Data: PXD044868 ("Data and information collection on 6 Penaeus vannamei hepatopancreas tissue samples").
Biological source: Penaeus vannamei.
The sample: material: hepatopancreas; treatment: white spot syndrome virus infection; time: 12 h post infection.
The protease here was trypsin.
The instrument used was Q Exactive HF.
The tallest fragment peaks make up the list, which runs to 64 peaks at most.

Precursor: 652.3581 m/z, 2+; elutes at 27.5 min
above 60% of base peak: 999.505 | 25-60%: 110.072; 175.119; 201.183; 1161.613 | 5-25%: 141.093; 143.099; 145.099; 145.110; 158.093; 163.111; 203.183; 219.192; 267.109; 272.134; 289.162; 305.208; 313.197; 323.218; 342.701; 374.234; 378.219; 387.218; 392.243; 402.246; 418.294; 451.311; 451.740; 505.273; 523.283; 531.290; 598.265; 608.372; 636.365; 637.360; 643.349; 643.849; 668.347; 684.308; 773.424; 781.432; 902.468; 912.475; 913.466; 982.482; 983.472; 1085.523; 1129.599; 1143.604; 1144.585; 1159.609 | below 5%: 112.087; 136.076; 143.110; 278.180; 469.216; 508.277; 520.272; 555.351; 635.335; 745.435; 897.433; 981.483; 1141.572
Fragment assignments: 110.07 [imm H]; 112.09 [imm R-NH3]; 158.09 [y_1-NH3]; 175.12 [y_1]; 267.11 [HE internal]; 272.13 [y_2-NH3]; 289.16 [y_2]; 387.22 [b_4 2+]; 392.24 [b_1]; 402.25 [y_3]; 451.74 [b_5 2+]; 505.27 [b_2-H2O]; 508.28 [b_6 2+]; 523.28 [b_2]; 531.29 [y_4]; 608.37 [a_3]; 636.37 [b_3]; 643.35 [p-H2O 2+]; 643.85 [p-NH3 2+]; 668.35 [y_5]; 745.44 [a_4]; 773.42 [b_4]; 781.43 [y_6]; 902.47 [b_5]; 912.48 [y_7]; 1129.60 [b_7]
Suggested sequence: (itraq8)-SMIHELNR (near certain)
Mods: an iTRAQ 8-plex tag on the N-terminus | Molecular formula: C48[13C]7H94N17[15N]O16S | Monoisotopic mass: 1302.7021 Da | Neutral mass: 1302.702 Da | Order taken from the database: none